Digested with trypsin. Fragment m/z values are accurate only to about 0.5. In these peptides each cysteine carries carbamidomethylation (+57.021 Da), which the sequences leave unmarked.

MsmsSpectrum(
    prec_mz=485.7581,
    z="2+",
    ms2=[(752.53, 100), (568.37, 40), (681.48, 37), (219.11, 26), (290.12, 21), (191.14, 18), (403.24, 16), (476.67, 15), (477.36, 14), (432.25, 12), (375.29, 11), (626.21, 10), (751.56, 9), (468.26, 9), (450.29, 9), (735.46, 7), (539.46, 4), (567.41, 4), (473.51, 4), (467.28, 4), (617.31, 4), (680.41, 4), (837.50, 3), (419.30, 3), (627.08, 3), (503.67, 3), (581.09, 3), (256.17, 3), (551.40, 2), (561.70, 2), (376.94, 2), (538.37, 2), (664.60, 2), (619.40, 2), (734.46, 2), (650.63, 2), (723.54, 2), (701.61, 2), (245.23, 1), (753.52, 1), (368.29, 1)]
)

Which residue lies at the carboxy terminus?
That is aspartate (D).

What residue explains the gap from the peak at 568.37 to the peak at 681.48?
The gap equals 113.11 and corresponds to leucine or isoleucine (L/I), which has a residue mass of 113.08.

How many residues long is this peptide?
9 amino acid residues.

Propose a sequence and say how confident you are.
AFAIK(+8)PSND, almost certain

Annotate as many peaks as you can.
y4 = 432.25, y5 = 568.37, y6 = 681.48, y7 = 752.53, y7++ = 376.94, y8++ = 450.29, b2 = 219.11, b3 = 290.12, b4 = 403.24, b5 = 539.46, b7 = 723.54, b8 = 837.50, y5-NH3 = 551.40, y7-NH3 = 735.46, a2 = 191.14, a4 = 375.29, p-H2O++ = 476.67, y7 M+1 = 753.52

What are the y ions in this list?
y4, y5, y6, y7 and y8.

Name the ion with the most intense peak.
m/z 752.53 = y7; the last 7 residues (AIKPSND), charge 1+.

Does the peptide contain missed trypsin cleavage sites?
Missed cleavages: none.